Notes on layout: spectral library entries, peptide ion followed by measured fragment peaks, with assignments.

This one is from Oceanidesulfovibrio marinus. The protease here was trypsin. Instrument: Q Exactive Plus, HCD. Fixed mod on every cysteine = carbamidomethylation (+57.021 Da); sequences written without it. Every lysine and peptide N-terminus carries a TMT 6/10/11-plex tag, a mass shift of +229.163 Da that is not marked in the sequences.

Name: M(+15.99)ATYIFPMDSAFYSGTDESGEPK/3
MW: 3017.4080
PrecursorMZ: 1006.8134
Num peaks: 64
120.081 15 imm(F)
136.076 6 imm(Y)
175.119 4
229.100 3 internal-PM
230.170 7 tag ion
245.077 2 internal-DE
248.181 2
251.102 2 internal-YS
274.103 2 internal-DSA
283.144 2
343.124 2
344.127 23 internal-PMD
376.275 7 y1
413.148 16
413.221 2
431.159 6 internal-PMDS
443.170 2
472.166 2
472.324 4
473.328 100 y2
484.185 10
486.756 3
491.196 4 internal-FPMD
502.196 3 internal-PMDSA
535.282 5
549.289 3 b3
560.217 3
578.360 3
584.360 2 y3-H2O
602.368 4 y3
631.254 3
648.356 2 b4-CH4SO
649.264 3 internal-PMDSAF
659.392 16 y4
692.828 3
701.833 4
712.353 9 b4
728.344 3
746.424 13 y5
761.438 7 b5-CH4SO
825.437 27 b5
857.459 2 y6-H2O
875.466 8 y6
908.508 10 b6-CH4SO
936.028 2
944.501 3
953.498 7
971.505 2
972.505 48 b6
984.055 2
984.555 52
990.494 6 y7
1073.049 3
1091.541 4 y8
1130.553 2 y9-H2O
1146.589 2
1148.563 10 y9
1200.598 2 b8
1217.583 3 y10-H2O
1235.594 10 y10
1315.621 2 b9
1398.657 4 y11
1473.693 4 b11
1620.746 2
Confidence: 99%